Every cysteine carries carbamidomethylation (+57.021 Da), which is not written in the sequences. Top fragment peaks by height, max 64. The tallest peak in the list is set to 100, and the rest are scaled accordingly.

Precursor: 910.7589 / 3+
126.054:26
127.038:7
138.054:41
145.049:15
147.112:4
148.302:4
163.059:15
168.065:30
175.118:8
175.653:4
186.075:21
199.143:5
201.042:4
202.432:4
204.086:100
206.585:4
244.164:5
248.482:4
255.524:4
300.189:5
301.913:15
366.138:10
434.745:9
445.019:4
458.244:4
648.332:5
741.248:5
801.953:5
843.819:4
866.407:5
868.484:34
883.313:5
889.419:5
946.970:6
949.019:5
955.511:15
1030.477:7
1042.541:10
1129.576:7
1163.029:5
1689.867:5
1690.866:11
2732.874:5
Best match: VVTFNSSSPPTANQLK, glycosylated (about 1038 Da of glycan, composition uncertain), taking the precursor as the M+2 isotope peak (fairly high, 90%)
Precursor neutral mass: 2729.255 Da
Fragment annotation: {"y_1": 147.11, "y_8": 868.48, "y_8^2+": 434.75, "y_9": 955.51, "y_10": 1042.54, "y_11": 1129.58, "b_2": 199.14, "b_3": 300.19, "b_6": 648.33, "HexNAc fragment oxonium": 138.05, "HexNAc-2H2O oxonium": 168.07, "HexNAc-H2O oxonium": 186.08, "HexNAc oxonium": 204.09, "HexHexNAc oxonium": 366.14, "Y1^2+": 946.97, "Y0": 1689.87, "Y0 13C": 1690.87}

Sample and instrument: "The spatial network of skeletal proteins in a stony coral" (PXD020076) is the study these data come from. Sample from Stylophora pistillata. Digestion: trypsin. Run on Q Exactive HF.